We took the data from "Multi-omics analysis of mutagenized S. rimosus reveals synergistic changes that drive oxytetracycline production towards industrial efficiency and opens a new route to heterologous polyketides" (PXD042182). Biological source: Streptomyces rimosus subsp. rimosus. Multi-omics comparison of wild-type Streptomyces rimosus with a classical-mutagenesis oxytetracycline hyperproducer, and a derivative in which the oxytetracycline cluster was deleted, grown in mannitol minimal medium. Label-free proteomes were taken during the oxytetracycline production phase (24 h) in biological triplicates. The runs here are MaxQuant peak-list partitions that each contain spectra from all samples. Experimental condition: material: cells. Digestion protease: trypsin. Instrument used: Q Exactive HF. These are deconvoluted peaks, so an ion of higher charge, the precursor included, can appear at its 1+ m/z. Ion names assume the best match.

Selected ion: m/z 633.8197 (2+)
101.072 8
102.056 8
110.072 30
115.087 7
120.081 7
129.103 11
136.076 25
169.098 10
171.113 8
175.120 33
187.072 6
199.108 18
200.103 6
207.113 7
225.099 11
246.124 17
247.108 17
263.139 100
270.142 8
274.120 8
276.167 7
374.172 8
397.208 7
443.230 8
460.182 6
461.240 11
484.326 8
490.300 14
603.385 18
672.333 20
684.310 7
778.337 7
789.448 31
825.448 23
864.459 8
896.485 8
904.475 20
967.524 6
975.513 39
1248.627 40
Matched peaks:
m/z 101.072: a(1)
m/z 102.056: immonium E
m/z 136.076: immonium Y
m/z 175.120: y(1)
m/z 274.120: b(2)-18
m/z 276.167: y(2)
m/z 460.182: b(4)-18
m/z 490.300: y(4)
m/z 603.385: y(5)
m/z 789.448: y(7)
m/z 904.475: y(8)
m/z 975.513: y(9)
Likeliest peptide: QYADGELTITR (99%)
Modified residues: none | Share of listed intensity explained: 34% | Protein match: Long-chain-fatty-acid--CoA ligase (SRIMR7_18800, A0ABY3Z6Y0) | Position in protein: 538-548 | Protein's organism: Streptomyces rimosus | Precursor neutral mass: 1265.625 Da | Residues the ladder does not order: Q1-Y2, G5-E6, T8-I9